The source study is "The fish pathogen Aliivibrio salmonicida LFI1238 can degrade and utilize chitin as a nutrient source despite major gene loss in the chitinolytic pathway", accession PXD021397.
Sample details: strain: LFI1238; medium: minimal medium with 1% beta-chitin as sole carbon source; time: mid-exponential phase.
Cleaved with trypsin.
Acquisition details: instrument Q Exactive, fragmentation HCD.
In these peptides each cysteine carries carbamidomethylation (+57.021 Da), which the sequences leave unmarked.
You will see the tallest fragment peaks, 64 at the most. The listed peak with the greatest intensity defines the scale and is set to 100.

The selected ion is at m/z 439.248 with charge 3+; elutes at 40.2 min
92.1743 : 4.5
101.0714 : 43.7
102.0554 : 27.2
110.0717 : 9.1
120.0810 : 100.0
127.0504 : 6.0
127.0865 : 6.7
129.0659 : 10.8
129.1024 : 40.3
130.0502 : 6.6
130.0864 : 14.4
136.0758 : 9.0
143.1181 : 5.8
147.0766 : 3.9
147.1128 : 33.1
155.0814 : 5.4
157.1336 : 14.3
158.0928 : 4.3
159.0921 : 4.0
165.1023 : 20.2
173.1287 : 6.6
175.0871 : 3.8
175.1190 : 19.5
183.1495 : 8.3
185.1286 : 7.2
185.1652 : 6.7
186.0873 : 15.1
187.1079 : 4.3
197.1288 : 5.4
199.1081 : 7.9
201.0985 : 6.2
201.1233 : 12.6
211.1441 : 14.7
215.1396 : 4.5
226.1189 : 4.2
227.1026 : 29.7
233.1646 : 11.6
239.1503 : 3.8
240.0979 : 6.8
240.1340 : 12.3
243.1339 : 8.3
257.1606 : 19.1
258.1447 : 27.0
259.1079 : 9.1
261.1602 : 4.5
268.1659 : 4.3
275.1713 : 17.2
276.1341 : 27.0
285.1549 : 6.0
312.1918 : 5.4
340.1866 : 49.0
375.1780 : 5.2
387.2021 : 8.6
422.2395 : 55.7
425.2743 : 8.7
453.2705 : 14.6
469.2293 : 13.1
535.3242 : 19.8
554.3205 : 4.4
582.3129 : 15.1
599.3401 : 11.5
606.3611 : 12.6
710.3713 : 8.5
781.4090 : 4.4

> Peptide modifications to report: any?
None to report.

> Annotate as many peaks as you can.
[(147.11, "y1 +K"), (275.17, "y2 +Q"), (422.24, "y3 +F"), (535.32, "y4 +I"), (268.17, "y4²⁺"), (606.36, "y5 +A"), (211.14, "b2 +LP"), (340.19, "b3 +E"), (453.27, "b4 +L"), (582.31, "b5 +E"), (710.37, "b6 +Q"), (781.41, "b7 +A"), (129.10, "y1-H2O"), (130.09, "y1-NH3"), (257.16, "y2-H2O"), (258.14, "y2-NH3"), (183.15, "a2"), (312.19, "a3"), (425.27, "a4"), (554.32, "a5"), (157.13, "internal-AI-CO"), (185.13, "internal-AI"), (199.11, "internal-PE-CO"), (215.14, "internal-EL-CO"), (227.10, "internal-PE"), (233.16, "internal-IF-CO"), (243.13, "internal-EL"), (261.16, "internal-IF"), (276.13, "internal-FQ"), (469.23, "internal-PELE"), (101.07, "Imm-Q"), (102.06, "Imm-E"), (120.08, "Imm-F")]

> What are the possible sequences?
* LPELEQAIFQK	confident

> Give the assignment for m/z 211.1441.
The ion at m/z 211.1441 is b2, corresponding to the first 2 residues (LP), charge 1+.